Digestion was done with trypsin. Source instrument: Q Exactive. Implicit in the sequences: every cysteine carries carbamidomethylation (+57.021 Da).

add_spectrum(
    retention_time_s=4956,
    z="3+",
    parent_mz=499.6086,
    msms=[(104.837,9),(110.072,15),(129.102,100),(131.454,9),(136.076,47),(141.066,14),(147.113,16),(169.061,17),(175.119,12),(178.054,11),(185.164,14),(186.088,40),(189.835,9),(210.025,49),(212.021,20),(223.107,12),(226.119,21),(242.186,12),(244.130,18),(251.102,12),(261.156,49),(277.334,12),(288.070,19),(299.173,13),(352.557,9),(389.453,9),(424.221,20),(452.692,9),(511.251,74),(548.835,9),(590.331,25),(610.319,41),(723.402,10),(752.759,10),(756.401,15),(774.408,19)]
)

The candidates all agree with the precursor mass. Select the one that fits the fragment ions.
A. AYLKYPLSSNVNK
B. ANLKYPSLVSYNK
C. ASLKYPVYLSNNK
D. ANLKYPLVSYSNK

B; ANLKYPSLVSYNK.

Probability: 0.99
Assignments: y1-H2O 129.102, immonium Y 136.076, y1 147.113, b2-NH3 169.061, b2 186.088, int(SY-CO) 223.107, int(LK) 242.186, y2-NH3 244.130, int(SY) 251.102, y2 261.156, b3 299.173, y3 424.221, y4 511.251, b5 590.331, y5 610.319, y6 723.402, b7-H2O 756.401, b7 774.408